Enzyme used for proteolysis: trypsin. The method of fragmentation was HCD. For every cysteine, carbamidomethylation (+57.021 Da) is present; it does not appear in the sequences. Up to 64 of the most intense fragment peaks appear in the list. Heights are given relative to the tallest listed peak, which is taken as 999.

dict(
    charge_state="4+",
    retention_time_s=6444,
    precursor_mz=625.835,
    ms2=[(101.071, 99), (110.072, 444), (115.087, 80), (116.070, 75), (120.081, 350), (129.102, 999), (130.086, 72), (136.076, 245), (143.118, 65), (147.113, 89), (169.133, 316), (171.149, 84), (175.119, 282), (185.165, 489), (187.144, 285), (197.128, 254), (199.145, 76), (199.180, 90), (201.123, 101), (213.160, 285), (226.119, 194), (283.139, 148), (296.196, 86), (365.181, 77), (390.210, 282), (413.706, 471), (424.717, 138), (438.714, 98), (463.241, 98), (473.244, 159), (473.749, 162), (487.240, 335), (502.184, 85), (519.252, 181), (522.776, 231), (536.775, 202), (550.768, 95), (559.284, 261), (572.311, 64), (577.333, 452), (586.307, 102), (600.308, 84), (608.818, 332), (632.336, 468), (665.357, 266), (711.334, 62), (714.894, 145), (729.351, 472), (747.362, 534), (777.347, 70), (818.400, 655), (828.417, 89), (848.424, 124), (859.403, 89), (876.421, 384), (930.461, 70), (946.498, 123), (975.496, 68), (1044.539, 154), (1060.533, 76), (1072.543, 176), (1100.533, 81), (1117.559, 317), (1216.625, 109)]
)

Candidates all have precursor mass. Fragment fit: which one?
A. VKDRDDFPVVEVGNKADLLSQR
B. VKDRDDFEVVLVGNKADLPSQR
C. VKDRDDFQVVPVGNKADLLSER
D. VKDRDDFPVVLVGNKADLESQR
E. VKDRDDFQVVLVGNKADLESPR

It is D, VKDRDDFPVVLVGNKADLESQR.

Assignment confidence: 0.99
Labelled peaks:
101.071 imm. Q
120.081 imm. F
169.133 internal PV-28
171.149 internal VV-28
175.119 y1
185.165 internal VL-28
197.128 internal PV
199.145 internal VV
213.160 internal VL
296.196 internal PVV
365.181 b6^2
390.210 y3
438.714 b7^2
473.749 y8^2
487.240 b8^2
519.252 y4
536.775 b9^2
550.768 y10-17^2
559.284 y10^2
586.307 b10^2
600.308 y11-17^2
608.818 y11^2
632.336 y5
665.357 y12^2
714.894 y13^2
729.351 b6
747.362 y6
818.400 y7
848.424 a7
876.421 b7
946.498 y8
1060.533 y9
1072.543 b9
1100.533 y10-17
1117.559 y10
1216.625 y11